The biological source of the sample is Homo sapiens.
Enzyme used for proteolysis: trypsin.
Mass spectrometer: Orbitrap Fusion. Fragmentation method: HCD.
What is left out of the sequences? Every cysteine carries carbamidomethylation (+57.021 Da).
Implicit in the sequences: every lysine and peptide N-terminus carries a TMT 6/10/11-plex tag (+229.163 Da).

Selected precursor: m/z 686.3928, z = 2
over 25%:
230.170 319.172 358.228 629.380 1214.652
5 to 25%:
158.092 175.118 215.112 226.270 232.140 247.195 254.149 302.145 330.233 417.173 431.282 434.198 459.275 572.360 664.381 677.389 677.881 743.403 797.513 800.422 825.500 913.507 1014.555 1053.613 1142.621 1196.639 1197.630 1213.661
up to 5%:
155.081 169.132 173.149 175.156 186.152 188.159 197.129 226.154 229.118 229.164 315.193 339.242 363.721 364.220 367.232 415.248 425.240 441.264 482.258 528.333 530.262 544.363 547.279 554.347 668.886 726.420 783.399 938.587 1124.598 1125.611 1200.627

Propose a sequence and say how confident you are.
QTLGPVLDSGR
Estimated probability: 0.99
Next best: -

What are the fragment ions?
[(155.081, "internal-GP"), (158.092, "y1-NH3"), (169.132, "internal-PV-CO"), (175.118, "y1"), (197.129, "internal-PV"), (215.112, "y2-NH3"), (229.118, "internal-LD"), (230.170, "cleaved tag"), (232.140, "y2"), (254.149, "internal-GPV"), (302.145, "y3-NH3"), (319.172, "y3"), (330.233, "a1"), (358.228, "b1"), (367.232, "internal-LGPV"), (417.173, "y4-NH3"), (425.240, "internal-PVLD"), (431.282, "a2"), (434.198, "y4"), (441.264, "b2-H2O"), (459.275, "b2"), (544.363, "a3"), (547.279, "y5"), (554.347, "b3-H2O"), (572.360, "b3"), (629.380, "b4"), (677.389, "parent-H2O 2+"), (677.881, "parent-NH3 2+"), (743.403, "y7"), (783.399, "y8-NH3"), (800.422, "y8"), (825.500, "b6"), (913.507, "y9"), (938.587, "b7"), (1014.555, "y10"), (1053.613, "b8")]